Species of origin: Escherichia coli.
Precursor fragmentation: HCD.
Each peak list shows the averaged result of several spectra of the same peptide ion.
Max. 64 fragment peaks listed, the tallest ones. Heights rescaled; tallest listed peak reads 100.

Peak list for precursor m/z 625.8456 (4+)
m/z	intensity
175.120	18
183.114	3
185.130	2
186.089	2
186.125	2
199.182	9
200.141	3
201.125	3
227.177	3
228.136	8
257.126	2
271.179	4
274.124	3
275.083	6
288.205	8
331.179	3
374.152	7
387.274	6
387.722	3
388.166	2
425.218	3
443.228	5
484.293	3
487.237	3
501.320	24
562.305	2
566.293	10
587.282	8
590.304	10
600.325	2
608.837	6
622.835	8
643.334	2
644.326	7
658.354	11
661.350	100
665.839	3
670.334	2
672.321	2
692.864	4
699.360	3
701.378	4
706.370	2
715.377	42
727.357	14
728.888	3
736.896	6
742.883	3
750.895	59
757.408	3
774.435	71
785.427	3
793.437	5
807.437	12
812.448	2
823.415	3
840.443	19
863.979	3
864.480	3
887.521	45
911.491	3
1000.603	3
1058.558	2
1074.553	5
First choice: [Carbamidomethyl]-LGSQFHIPHGLANALLIC[Carbamidomethyl]NVIR 99%
Matched intensity: 90%
Cleavages seen: 18 of 21
Order not shown by the fragments: L1-G2, S3-Q4, P8-H9
Fragment ions:
y1: 175.12
LA internal: 185.13
AN internal: 186.09
LL-28 internal: 199.18
a2: 200.14
LL internal: 227.18
b2: 228.14
ANA internal: 257.13
y2-17: 271.18
IC[Carbamidomethyl] internal: 274.12
C[Carbamidomethyl]N internal: 275.08
y2: 288.21
y5^2: 331.18
C[Carbamidomethyl]NV internal: 374.15
y3: 387.27
y6^2: 387.72
IC[Carbamidomethyl]N internal: 388.17
b4-18: 425.22
b4: 443.23
y4-17: 484.29
IC[Carbamidomethyl]NV internal: 487.24
y4: 501.32
a5: 562.31
b10^2: 566.29
b5: 590.30
b11^2: 622.84
y5-17: 644.33
b12^2: 658.35
y5: 661.35
a6: 699.36
b13-18^2: 706.37
b13^2: 715.38
b6: 727.36
b14^2: 750.90
y6-17: 757.41
y6: 774.44
b15^2: 807.44
a7: 812.45
b7-17: 823.42
b7: 840.44
b16^2: 863.98
b16^2 iso1: 864.48
y7: 887.52
y8: 1000.60
b9: 1074.55